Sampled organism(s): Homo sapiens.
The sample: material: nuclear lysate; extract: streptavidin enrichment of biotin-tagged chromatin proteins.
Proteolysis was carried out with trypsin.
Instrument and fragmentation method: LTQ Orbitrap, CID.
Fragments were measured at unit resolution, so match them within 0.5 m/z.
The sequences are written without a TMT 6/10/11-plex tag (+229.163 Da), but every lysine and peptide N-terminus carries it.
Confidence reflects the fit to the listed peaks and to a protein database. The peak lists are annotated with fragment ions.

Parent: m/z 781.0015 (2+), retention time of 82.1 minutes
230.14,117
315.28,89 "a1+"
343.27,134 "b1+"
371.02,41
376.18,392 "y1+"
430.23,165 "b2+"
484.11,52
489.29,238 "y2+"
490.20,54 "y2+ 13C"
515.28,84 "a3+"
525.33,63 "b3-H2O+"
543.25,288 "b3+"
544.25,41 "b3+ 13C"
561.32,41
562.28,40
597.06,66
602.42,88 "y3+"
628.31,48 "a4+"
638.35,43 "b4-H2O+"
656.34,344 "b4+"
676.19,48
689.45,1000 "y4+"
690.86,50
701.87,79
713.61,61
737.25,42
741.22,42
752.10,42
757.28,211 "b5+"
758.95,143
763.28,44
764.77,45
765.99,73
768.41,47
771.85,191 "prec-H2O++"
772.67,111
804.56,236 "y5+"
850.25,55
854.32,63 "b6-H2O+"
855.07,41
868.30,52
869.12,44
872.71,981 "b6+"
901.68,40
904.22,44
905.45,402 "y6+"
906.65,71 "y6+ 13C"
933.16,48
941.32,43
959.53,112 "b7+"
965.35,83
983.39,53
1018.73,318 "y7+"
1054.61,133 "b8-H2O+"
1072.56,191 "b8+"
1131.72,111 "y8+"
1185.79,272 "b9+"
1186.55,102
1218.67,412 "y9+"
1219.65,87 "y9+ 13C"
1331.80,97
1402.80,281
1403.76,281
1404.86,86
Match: ISLLTDSLLK
Assignment confidence: confident, 99%
Mods: only the fixed ones
Error: -1.2 ppm
Bond coverage: 9 of 9
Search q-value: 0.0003
Protein match: Centrosome-associated protein 350 (CEP350, Q5VT06)
Protein's organism: Homo sapiens
Precursor neutral mass: 1559.988 Da
Residues the ladder does not order: none